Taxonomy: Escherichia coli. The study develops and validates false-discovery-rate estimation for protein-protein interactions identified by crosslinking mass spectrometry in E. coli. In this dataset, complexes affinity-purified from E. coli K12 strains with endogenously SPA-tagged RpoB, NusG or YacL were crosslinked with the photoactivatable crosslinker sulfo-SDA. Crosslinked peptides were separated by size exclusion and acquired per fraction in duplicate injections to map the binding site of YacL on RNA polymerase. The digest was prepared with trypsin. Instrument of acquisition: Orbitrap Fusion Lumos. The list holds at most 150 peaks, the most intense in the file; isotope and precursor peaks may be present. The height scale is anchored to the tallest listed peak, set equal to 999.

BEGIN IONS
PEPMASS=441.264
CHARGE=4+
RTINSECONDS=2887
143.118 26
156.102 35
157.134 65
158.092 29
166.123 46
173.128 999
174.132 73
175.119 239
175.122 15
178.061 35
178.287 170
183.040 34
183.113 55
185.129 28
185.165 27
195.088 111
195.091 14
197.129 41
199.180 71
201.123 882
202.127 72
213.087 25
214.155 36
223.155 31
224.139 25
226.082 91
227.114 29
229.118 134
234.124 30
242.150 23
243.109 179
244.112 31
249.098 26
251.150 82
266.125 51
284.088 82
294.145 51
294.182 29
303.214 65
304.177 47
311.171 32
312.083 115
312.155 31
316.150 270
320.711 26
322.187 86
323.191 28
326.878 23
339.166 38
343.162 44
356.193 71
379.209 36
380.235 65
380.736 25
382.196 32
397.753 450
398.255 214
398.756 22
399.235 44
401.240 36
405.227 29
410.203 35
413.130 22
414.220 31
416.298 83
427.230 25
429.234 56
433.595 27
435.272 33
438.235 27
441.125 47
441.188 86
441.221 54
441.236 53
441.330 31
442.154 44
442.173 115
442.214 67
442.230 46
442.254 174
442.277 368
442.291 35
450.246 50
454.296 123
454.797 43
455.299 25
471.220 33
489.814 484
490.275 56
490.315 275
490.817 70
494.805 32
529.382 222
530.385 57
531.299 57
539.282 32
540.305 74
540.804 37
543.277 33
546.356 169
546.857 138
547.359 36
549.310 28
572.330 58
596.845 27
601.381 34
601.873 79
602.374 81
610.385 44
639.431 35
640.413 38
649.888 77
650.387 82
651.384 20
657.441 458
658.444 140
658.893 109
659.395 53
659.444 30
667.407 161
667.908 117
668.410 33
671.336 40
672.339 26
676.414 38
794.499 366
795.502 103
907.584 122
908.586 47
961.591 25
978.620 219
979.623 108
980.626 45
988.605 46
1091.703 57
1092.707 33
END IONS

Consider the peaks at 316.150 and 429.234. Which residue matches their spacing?
Between the peaks lies a gap of 113.084, matching leucine or isoleucine (L/I), for which the residue mass is 113.084.

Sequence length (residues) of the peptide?
Residues: 15.

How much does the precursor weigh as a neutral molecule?
With 1.00728 as the proton mass, (m/z − 1.00728) × 4 = 1761.027 Da.

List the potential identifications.
SLDINQIALHQLIKR, 0.99

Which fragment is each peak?
157.134 [int. IA-CO], 158.092 [y1-NH3], 173.128 [a2], 174.132 [a2 M+1], 175.119 [y1], 183.113 [b2-H2O], 185.129 [int. IA], 201.123 [b2], 202.127 [b2 M+1], 214.155 [int. QI-CO], 223.155 [int. LH-CO], 229.118 [int. LD], 242.150 [int. QI], 243.109 [int. NQ], 244.112 [int. NQ M+1], 251.150 [int. LH], 266.125 [int. HQ], 303.214 [y2], 316.150 [b3], 320.711 [y5-NH3++], 322.187 [int. ALH], 323.191 [int. ALH M+1], 326.878 [y8+++], 343.162 [int. DIN], 356.193 [int. INQ], 379.209 [int. LHQ], 397.753 [y6++], 398.255 [y6++ M+1], 398.756 [y6++ M+2], 401.240 [a4], 416.298 [y3], 427.230 [int. NQIA], 429.234 [b4], 435.272 [int. IALH], 450.246 [int. ALHQ], 454.296 [y7++], 454.797 [y7++ M+1], 455.299 [y7++ M+2], 471.220 [int. DINQ], 489.814 [y8++], 490.315 [y8++ M+1], 490.817 [y8++ M+2], 529.382 [y4], 530.385 [y4 M+1], 543.277 [b5], 546.356 [y9++], 546.857 [y9++ M+1], 547.359 [y9++ M+2], 601.873 [y10-NH3++], 602.374 [y10-NH3++ M+1], 610.385 [y10++], 640.413 [y5-NH3], 657.441 [y5], 658.444 [y5 M+1], 658.893 [y11-NH3++], 659.395 [y11-NH3++ M+1], 659.444 [y5 M+2], 667.407 [y11++], 667.908 [y11++ M+1], 668.410 [y11++ M+2], 671.336 [b6], 672.339 [b6 M+1], 794.499 [y6], 795.502 [y6 M+1], 907.584 [y7], 908.586 [y7 M+1], 961.591 [y8-NH3], 978.620 [y8], 979.623 [y8 M+1], 980.626 [y8 M+2], 1091.703 [y9], 1092.707 [y9 M+1]